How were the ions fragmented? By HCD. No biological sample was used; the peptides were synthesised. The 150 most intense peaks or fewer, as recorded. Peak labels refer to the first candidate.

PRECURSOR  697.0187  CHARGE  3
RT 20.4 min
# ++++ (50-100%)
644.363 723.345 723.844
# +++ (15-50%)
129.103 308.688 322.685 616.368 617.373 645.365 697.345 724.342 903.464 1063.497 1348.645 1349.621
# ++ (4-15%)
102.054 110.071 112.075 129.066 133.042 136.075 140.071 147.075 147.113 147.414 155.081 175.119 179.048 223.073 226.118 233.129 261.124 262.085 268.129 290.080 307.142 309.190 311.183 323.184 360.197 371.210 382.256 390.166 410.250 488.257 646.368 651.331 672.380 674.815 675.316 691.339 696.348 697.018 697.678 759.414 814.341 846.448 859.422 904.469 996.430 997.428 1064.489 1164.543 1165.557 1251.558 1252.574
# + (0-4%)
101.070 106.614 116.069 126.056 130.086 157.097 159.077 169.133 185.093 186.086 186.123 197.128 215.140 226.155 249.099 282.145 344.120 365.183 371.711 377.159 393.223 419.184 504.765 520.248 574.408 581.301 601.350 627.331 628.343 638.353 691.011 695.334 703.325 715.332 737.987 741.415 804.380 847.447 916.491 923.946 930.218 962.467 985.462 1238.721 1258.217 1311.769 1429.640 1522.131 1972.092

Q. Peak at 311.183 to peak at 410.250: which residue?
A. The match is valine (V): gap 99.067, residue mass 99.068.

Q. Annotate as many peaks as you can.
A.
175.119	y1
360.197	y3
488.257	y4
601.350	y5
672.380	y6
759.414	y7
846.448	y8
903.464	y9
1063.497	y10
1164.543	y11
1251.558	y12
1348.645	y13
674.815	y13^2+
723.345	y14^2+
155.081	b2
311.183	b3
410.250	b4
644.363	b6
322.685	b6^2+
741.415	b7
371.210	b7^2+
393.223	b4-NH3
627.331	b6-NH3
504.765	b10-H2O^2+
382.256	a4
616.368	a6
691.011	precursor-H2O^3+
691.339	precursor-NH3^3+
697.018	precursor^3+
157.097	internal PS-CO
159.077	internal SA
169.133	internal VP-CO
185.093	internal PS
186.086	internal QG
197.128	internal VP
262.085	internal TC[+57.0215]
282.145	internal PPS
101.070	immonium Q
110.071	immonium H
133.042	immonium C(cam)
323.184	b6^2+ iso1
371.711	b7^2+ iso1
617.373	a6 iso1
645.365	b6 iso1
646.368	b6 iso2
675.316	y13^2+ iso1
723.844	y14^2+ iso1
724.342	y14^2+ iso2
847.447	y8 iso1
904.469	y9 iso1

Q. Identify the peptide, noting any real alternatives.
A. PGRVPHPPSTC[+57.0215]GSSALQGQR
Confidence: 99%

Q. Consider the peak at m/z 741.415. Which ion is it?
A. The annotation at m/z 741.415 is b7, which stands for the first 7 residues (PGRVPHP), charge 1+.